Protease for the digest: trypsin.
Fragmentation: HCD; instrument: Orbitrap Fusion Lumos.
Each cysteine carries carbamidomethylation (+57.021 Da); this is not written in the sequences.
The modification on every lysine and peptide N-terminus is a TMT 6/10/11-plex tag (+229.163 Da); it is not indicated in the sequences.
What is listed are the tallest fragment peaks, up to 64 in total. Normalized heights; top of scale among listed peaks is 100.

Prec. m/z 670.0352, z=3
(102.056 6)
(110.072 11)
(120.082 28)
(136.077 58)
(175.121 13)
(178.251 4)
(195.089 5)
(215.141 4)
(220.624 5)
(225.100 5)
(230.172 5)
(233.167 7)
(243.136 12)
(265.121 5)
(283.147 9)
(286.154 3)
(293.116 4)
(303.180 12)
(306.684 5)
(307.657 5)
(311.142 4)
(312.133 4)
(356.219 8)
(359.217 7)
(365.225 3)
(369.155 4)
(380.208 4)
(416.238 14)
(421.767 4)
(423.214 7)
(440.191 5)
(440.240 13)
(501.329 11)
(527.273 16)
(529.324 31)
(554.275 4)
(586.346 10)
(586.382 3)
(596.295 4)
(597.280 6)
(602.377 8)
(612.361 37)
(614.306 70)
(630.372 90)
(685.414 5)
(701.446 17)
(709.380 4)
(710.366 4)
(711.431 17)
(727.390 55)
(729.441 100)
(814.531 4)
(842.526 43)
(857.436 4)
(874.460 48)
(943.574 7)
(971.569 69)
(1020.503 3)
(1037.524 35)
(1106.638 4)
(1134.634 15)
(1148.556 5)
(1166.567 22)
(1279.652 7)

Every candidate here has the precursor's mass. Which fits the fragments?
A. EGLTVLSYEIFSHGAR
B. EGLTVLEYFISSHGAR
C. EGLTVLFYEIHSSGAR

Option: B; peptide: EGLTVLEYFISSHGAR. Matched b and y ions by option: 13 for A, 20 for B and 13 for C.

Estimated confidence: near certain
Identified fragments:
| m/z | ion |
|---|---|
| 175.12 | y(1)+ |
| 303.18 | y(3)+ |
| 440.24 | y(4)+ |
| 220.62 | y(4)++ |
| 527.27 | y(5)+ |
| 614.31 | y(6)+ |
| 307.66 | y(6)++ |
| 727.39 | y(7)+ |
| 874.46 | y(8)+ |
| 1037.52 | y(9)+ |
| 1166.57 | y(10)+ |
| 1279.65 | y(11)+ |
| 359.22 | b(1)+ |
| 416.24 | b(2)+ |
| 529.32 | b(3)+ |
| 630.37 | b(4)+ |
| 729.44 | b(5)+ |
| 842.53 | b(6)+ |
| 971.57 | b(7)+ |
| 1134.63 | b(8)+ |
| 286.15 | y(3)-NH3+ |
| 423.21 | y(4)-NH3+ |
| 596.30 | y(6)-H2O+ |
| 597.28 | y(6)-NH3+ |
| 709.38 | y(7)-H2O+ |
| 710.37 | y(7)-NH3+ |
| 857.44 | y(8)-NH3+ |
| 1020.50 | y(9)-NH3+ |
| 1148.56 | y(10)-H2O+ |
| 612.36 | b(4)-H2O+ |
| 711.43 | b(5)-H2O+ |
| 501.33 | a(3)+ |
| 602.38 | a(4)+ |
| 701.45 | a(5)+ |
| 814.53 | a(6)+ |
| 943.57 | a(7)+ |
| 1106.64 | a(8)+ |
| 195.09 | int. HG |
| 215.14 | int. LT |
| 225.10 | int. SH |
| 243.14 | int. LE |
| 265.12 | int. EY-CO |
| 283.15 | int. YF-CO |
| 293.12 | int. EY |
| 311.14 | int. YF |
| 312.13 | int. SSH |
| 369.16 | int. SSHG |
| 102.06 | imm E |
| 110.07 | imm H |
| 120.08 | imm F |
| 136.08 | imm Y |
| 230.17 | cleaved tag |